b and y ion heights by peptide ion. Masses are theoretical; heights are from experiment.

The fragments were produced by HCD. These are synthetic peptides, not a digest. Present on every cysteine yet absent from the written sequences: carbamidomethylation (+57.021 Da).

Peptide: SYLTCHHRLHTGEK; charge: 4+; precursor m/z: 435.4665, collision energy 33
147.113 : 52 (y(1)), 251.103 : 35 (b(2)), 276.155 : 6 (y(2)), 333.177 : 16 (y(3)), 372.200 : 7 (y(9)+++)
420.738 : 14 (y(7)++), 425.544 : 20 (y(10)+++), 434.225 : 31 (y(4)), 459.226 : 53 (y(11)+++), 489.267 : 52 (y(8)++)
496.921 : 65 (y(12)+++), 551.276 : 9 (y(13)+++), 557.797 : 61 (y(9)++), 571.283 : 11 (y(5)), 637.812 : 65 (y(10)++)
684.367 : 8 (y(6)), 688.336 : 100 (y(11)++), 744.878 : 14 (y(12)++), 840.469 : 10 (y(7)), 977.528 : 13 (y(8))
1114.586 : 3 (y(9))

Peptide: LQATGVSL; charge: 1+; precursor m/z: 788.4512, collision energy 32
132.102 : 4 (y(1)), 219.134 : 32 (y(2)), 242.150 : 100 (b(2)), 313.187 : 42 (b(3)), 414.235 : 12 (b(4))
471.256 : 15 (b(5)), 476.271 : 10 (y(5)), 547.309 : 7 (y(6)), 570.325 : 19 (b(6)), 657.357 : 8 (b(7))
675.367 : 8 (y(7))

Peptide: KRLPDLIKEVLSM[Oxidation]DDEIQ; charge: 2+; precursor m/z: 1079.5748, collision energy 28
147.076 : 53 (y(1)), 260.160 : 37 (y(2)), 285.203 : 21 (b(2)), 398.287 : 26 (b(3)), 504.230 : 5 (y(4))
610.367 : 100 (b(5)), 723.451 : 21 (b(6)), 766.292 : 5 (y(6)), 770.450 : 11 (b(13)++), 827.963 : 21 (b(14)++)
836.535 : 47 (b(7)), 853.324 : 26 (y(7)), 885.477 : 37 (b(15)++), 949.998 : 47 (b(16)++), 964.630 : 37 (b(8))
966.408 : 11 (y(8)), 1006.540 : 32 (b(17)++), 1015.527 : 11 (y(17)++), 1093.673 : 32 (b(9)), 1192.741 : 37 (b(10))
1305.825 : 26 (b(11)), 1322.614 : 11 (y(11))

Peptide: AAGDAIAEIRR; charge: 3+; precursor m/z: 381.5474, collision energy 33
143.081 : 27 (b(2)), 175.119 : 84 (y(1)), 222.656 : 12 (y(3)++), 287.177 : 2 (y(4)++), 315.130 : 12 (b(4))
322.696 : 12 (y(5)++), 331.220 : 4 (y(2)), 379.238 : 18 (y(6)++), 414.756 : 85 (y(7)++), 444.304 : 10 (y(3))
472.270 : 18 (y(8)++), 500.780 : 100 (y(9)++), 536.299 : 39 (y(10)++), 573.347 : 8 (y(4)), 644.384 : 34 (y(5))
757.468 : 8 (y(6))